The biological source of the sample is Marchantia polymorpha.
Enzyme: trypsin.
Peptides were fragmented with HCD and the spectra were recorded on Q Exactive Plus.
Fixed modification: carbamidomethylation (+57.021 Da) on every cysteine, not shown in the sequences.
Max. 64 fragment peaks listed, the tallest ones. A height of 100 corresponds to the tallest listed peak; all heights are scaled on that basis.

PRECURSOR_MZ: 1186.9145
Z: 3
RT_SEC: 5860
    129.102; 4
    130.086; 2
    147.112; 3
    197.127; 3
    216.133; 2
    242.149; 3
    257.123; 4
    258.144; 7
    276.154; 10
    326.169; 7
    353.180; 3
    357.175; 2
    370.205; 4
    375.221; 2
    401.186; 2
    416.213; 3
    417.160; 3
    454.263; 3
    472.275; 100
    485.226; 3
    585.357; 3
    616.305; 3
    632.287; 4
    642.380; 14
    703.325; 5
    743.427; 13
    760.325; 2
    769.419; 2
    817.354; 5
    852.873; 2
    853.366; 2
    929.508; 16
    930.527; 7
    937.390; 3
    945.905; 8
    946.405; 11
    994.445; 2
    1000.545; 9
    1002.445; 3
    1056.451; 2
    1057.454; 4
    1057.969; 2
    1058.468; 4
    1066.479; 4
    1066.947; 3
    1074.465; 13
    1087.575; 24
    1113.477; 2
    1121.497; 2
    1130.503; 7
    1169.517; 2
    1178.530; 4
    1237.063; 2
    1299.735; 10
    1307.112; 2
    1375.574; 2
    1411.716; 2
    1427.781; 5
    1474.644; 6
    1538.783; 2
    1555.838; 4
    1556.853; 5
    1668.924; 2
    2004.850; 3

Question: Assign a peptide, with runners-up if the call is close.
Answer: SKAESEANEQGPM(ox)VTEADIQQIVSAWTGIPVEK
Confidence: firm

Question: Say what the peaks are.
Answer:
y(1)-18 129.10
y(1)-17 130.09
y(1) 147.11
internal PV 197.13
b(2) 216.13
internal IQ 242.15
internal QQ 257.12
y(2)-18 258.14
y(2) 276.15
internal PVE 326.17
internal DIQ 357.18
internal IQQ 370.21
y(3) 375.22
internal GPM(ox)V 401.19
b(4) 416.21
internal AESE 417.16
y(4)-18 454.26
y(4) 472.28
y(5) 585.36
b(6) 632.29
y(6) 642.38
b(7) 703.33
y(7) 743.43
y(14)-18^2+ 769.42
b(16)^2+ 852.87
y(8) 929.51
b(18)-17^2+ 937.39
b(18)^2+ 945.91
b(9) 946.41
y(9) 1000.55
b(19)^2+ 1002.45
b(10)-18 1056.45
b(20)-17^2+ 1057.97
b(20)-17^2+ isotope 1058.47
b(20)^2+ 1066.48
b(10) 1074.47
y(10) 1087.58
b(11)-18 1113.48
b(21)-18^2+ 1121.50
b(21)^2+ 1130.50
b(22)-17^2+ 1178.53
y(12) 1299.74
b(13) 1375.57
y(13) 1427.78
b(14) 1474.64
y(14) 1555.84
y(14) isotope 1556.85
y(15) 1668.92

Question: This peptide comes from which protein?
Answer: Clp R domain-containing protein (AXG93_2584s1030, A0A176VGI2), residues 765 to 797; the same sequence is also encoded elsewhere (other genes: 1).

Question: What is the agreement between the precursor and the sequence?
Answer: Referenced to the computed m/z of 1186.9138, the error is +0.6 ppm.

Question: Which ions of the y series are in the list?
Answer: y1, y2, y3, y4, y5, y6, y7, y8, y9, y10, y12, y13, y14 and y15.